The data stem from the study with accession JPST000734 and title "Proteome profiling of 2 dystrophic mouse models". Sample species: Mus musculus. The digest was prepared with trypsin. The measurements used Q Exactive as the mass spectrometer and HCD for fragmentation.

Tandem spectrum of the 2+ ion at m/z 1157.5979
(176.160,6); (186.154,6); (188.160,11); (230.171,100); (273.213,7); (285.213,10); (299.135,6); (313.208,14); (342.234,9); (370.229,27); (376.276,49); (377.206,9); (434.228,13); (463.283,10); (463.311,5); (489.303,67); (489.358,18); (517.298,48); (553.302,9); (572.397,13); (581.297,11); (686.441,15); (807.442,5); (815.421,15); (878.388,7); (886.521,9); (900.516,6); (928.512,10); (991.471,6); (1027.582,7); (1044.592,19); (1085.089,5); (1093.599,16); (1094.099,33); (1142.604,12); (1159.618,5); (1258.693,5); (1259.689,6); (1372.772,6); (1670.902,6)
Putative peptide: [+229.1629]-M[+15.9949]GFPSNIVDSAAENM[+15.9949]IK[+229.1629] (0.90)
PTMs: a TMT 6/10/11-plex tag on the N-terminus, oxidation on M1, oxidation on M15 and a TMT 6/10/11-plex tag on K17; Molecular formula: C94[13C]8H166N22[15N]2O32S2; Calculated monoisotopic mass: 2313.1751 Da; Explained intensity: 62%; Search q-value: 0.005; Taxon: Mus musculus; Stretches of unproven order: P4-M15
Assignments:
376.276: y1
489.358: y2
377.206: b1
434.228: b2
581.297: b3
572.397: y3-CH4SO
686.441: y4-CH4SO
886.521: y6-CH4SO
1044.592: y8-CH4SO
1159.618: y9-CH4SO
1258.693: y10-CH4SO
370.229: b2-CH4SO
517.298: b3-CH4SO
815.421: b6-CH4SO
928.512: b7-CH4SO
1027.582: b8-CH4SO
1142.604: b9-CH4SO
553.302: a3
230.171: intact tag
1259.689: y10-CH4SO 13C